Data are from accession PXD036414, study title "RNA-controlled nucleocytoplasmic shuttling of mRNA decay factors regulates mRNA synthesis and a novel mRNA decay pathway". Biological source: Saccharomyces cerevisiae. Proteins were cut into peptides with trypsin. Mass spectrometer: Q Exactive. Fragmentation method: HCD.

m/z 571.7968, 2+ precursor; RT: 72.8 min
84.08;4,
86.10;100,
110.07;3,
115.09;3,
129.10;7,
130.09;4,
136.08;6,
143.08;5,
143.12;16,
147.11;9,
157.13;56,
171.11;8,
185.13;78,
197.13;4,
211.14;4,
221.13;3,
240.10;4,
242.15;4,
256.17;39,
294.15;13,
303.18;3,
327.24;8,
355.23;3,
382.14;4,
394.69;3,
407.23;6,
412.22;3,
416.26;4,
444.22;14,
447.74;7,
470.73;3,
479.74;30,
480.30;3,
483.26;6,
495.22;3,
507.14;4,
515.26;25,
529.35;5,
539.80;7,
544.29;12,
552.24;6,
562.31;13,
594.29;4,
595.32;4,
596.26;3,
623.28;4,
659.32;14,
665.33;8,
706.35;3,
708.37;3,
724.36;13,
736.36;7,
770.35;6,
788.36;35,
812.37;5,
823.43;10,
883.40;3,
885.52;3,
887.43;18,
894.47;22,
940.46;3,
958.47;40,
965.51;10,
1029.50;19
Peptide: IAAVEDHIM(+15.99)K - 99%
Chemical formula: C49H83N13O16S; Error: -1.0 ppm; Intensity explained: 89%; Bond coverage: 9 of 9; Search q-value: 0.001; Protein match: 5'-3' exoribonuclease 1 (XRN1, P22147); Taxon: Saccharomyces cerevisiae; Precursor neutral mass: 1141.579 Da; Specificity: one end was not made by the enzyme
What each peak is:
- 84.08: immonium K-17
- 86.10: immonium L/I
- 110.07: immonium H
- 115.09: internal-AA-28
- 129.10: y1-18
- 130.09: y1-17
- 143.08: internal-AA
- 143.12: internal-AV-28
- 147.11: y1
- 157.13: a2
- 171.11: internal-AV
- 185.13: b2
- 242.15: internal-AAV
- 256.17: b3
- 294.15: y2
- 327.24: a4
- 355.23: b4
- 382.14: internal-EDH
- 394.69: y6^2
- 407.23: y3
- 412.22: y7-64^2
- 444.22: y7^2
- 447.74: y8-64^2
- 470.73: y8-18^2
- 479.74: y8^2
- 480.30: y4-64
- 483.26: y9-64^2
- 495.22: internal-EDHI
- 515.26: y9^2
- 539.80: p-64^2
- 544.29: y4
- 595.32: y5-64
- 659.32: y5
- 708.37: a7
- 724.36: y6-64
- 736.36: b7
- 770.35: y6-18
- 788.36: y6
- 823.43: y7-64
- 887.43: y7
- 894.47: y8-64
- 940.46: y8-18
- 958.47: y8
- 965.51: y9-64
- 1029.50: y9